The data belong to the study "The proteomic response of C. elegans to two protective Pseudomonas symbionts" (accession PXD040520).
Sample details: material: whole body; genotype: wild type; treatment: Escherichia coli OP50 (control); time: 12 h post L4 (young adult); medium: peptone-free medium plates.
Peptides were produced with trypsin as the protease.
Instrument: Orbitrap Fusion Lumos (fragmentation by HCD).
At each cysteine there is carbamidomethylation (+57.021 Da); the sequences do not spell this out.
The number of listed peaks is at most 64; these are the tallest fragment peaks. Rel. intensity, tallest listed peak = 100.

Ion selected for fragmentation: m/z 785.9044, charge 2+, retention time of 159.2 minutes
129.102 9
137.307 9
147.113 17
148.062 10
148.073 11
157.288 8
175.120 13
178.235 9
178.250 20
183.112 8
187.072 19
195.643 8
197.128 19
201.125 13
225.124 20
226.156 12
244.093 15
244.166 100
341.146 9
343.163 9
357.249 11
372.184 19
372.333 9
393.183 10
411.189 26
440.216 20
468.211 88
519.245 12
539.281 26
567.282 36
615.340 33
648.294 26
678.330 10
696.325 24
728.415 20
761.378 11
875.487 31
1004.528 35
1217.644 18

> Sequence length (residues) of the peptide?
The peptide has 14 residues.

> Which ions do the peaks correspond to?
147.113 y1 +K, 244.166 y2 +P, 357.249 y3 +I, 615.340 y5 +EE, 728.415 y6 +I, 875.487 y7 +F, 1004.528 y8 +E, 1217.644 y11 +GGV, 225.124 b2 +[-17.0265]-QL, 411.189 b4 +EG, 468.211 b5 +G, 567.282 b6 +V, 696.325 b7 +E, 129.102 y1-H2O, 226.156 y2-H2O, 393.183 b4-H2O, 197.128 a2, 440.216 a5, 539.281 a6, 187.072 int EG, 244.093 int EGG, 343.163 int EGGV, 519.245 int EFIE

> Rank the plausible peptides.
- [-17.0265]-QLEGGVEFIEEIPK (very strong, 99%)

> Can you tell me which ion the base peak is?
The ion y2 gives the peak at m/z 244.166; it corresponds to the last 2 residues (PK), charge 1+.